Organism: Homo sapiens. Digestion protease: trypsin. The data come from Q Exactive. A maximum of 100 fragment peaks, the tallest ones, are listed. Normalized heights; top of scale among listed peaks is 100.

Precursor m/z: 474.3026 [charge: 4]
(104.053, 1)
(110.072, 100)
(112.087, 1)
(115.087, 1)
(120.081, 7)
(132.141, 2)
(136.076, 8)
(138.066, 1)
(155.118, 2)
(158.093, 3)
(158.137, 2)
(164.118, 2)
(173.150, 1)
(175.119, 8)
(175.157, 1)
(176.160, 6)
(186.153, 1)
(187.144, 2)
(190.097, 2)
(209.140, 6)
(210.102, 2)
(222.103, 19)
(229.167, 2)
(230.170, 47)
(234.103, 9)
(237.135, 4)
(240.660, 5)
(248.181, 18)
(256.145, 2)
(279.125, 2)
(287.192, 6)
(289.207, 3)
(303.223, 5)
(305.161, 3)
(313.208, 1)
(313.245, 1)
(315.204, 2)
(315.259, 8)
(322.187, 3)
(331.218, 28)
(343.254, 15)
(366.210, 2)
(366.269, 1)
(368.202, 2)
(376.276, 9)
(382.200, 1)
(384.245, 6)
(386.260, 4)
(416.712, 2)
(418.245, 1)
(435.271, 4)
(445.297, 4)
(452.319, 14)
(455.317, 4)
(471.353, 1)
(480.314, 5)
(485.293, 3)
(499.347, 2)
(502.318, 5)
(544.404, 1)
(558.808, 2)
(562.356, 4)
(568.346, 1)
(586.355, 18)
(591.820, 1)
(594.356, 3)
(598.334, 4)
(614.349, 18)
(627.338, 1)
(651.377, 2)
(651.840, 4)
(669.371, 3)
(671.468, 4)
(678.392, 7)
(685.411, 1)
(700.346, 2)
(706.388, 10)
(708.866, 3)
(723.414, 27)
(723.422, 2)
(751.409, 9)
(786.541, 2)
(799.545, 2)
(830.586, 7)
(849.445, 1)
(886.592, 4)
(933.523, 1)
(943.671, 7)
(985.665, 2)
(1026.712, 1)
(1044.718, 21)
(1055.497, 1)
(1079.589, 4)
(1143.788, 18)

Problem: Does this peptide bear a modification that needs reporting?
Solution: Yes. Modification entry: a TMT 6/10/11-plex tag on the N-terminus, a TMT 6/10/11-plex tag on K8 and a TMT 6/10/11-plex tag on K10.

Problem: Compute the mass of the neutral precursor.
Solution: It comes to 1893.181 Da, via (m/z − 1.00728) × 4.

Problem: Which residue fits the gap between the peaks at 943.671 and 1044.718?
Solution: That is a gap of 101.047, so it matches threonine (T) (residue mass 101.048).

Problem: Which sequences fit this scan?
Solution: [+229.1629]-TPWHVTIK[+229.1629]PK[+229.1629], probability 99%

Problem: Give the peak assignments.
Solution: y1 (376.276), y3 (830.586), y4 (943.671), y5 (1044.718), y6 (1143.788), b1 (331.218), b3 (614.349), b4 (751.409), y2-18 (455.317), y5-18 (1026.712), b6-18 (933.523), a1 (303.223), a3 (586.355), a4 (723.414), int. VTIK[+229.1629] (671.468), H immonium (110.072), whole tag (230.170)

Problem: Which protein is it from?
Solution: Complement C2 (C2, P06681), residues 478 to 487.

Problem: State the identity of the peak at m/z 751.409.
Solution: m/z 751.409 is identified as b4, representing the first 4 residues (TPWH), charge 1+.